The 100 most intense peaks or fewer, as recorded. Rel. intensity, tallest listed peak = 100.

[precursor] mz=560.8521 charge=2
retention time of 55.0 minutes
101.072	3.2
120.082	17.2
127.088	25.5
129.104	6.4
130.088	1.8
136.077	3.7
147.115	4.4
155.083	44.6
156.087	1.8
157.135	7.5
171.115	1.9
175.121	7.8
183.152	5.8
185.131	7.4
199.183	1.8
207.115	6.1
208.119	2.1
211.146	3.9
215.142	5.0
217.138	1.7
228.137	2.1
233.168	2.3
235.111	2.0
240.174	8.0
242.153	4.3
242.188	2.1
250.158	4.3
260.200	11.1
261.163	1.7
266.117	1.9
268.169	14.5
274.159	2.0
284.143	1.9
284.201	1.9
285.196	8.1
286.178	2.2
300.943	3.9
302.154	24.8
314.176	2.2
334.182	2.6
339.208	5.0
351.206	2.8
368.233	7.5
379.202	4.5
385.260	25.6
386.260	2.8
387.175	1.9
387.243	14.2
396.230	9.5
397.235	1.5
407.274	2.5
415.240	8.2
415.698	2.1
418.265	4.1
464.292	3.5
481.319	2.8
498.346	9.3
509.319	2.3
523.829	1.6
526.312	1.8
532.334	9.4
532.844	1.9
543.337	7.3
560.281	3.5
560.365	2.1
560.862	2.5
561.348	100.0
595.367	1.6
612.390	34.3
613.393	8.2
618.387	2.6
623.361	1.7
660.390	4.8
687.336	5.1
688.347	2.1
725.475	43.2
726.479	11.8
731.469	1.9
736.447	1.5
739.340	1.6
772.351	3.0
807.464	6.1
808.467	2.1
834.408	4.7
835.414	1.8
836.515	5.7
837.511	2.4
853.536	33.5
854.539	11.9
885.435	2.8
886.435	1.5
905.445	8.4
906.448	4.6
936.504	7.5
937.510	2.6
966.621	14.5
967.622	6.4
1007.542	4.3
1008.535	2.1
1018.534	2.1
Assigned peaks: 101.072 (imm Q) | 127.088 (a2) | 155.083 (b2) | 156.087 (b2 iso1) | 175.121 (y1) | 183.152 (internal PL-CO) | 211.146 (internal PL) | 228.137 (internal IN) | 240.174 (a3) | 242.153 (internal LQ) | 250.158 (b3-H2O) | 268.169 (b3) | 339.208 (internal PLQ) | 368.233 (y3-NH3) | 379.202 (b4-NH3) | 385.260 (y3) | 386.260 (y3 iso1) | 396.230 (b4) | 397.235 (b4 iso1) | 481.319 (y4-NH3) | 498.346 (y4) | 509.319 (b5) | 523.829 (y9-NH3++) | 595.367 (y5-NH3) | 612.390 (y5) | 613.393 (y5 iso1) | 623.361 (b6) | 725.475 (y6) | 726.479 (y6 iso1) | 736.447 (b7) | 836.515 (y7-NH3) | 837.511 (y7-NH3 iso1) | 853.536 (y7) | 854.539 (y7 iso1) | 966.621 (y8) | 967.622 (y8 iso1)
Call: GPLQINLPLR
Reliability: 99%
Modified residues: none
Calculated mass: 1119.6764 Da
Bonds covered: 7 of 9
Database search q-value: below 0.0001
Observed mass: 1119.690 Da
Residues whose order the peaks leave open: G1-P2, P8-L9

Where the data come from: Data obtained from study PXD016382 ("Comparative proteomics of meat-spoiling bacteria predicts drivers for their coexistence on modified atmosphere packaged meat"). Sample conditions: material: bacterial cells; medium: meat simulation medium; time: exponential growth phase. Digestion of the proteins employed trypsin. The instrument in this experiment was Q Exactive HF-X; ions were fragmented by HCD.